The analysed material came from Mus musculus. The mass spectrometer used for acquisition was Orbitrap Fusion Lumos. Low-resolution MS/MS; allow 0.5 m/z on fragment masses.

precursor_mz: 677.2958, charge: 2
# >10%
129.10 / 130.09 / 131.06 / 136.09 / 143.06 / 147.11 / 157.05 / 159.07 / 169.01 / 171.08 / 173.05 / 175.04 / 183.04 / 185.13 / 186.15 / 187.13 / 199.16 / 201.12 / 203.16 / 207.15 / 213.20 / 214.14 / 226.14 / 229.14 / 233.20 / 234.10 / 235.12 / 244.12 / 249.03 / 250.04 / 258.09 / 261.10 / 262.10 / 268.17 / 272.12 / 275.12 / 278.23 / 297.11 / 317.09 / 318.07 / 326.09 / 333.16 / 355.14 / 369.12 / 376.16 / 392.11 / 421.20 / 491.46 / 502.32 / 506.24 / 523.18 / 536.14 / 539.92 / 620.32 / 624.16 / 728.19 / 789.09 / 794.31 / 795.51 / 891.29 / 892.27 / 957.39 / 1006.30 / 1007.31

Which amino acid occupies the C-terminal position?
That is lysine (K).

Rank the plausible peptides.
VCNY[+79.9663]GLTFTQK
Conf.: 95%

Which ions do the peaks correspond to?
129.10: y1-H2O | 147.11: y1 | 175.04: a2 | 185.13: b2-H2O | 203.16: b2 | 258.09: y2-NH3 | 275.12: y2 | 317.09: b3 | 369.12: y6^2 | 376.16: y3 | 506.24: y4-NH3 | 523.18: y4 | 624.16: y5 | 794.31: y7

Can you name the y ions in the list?
y1, y2, y3, y4, y5, y6 and y7.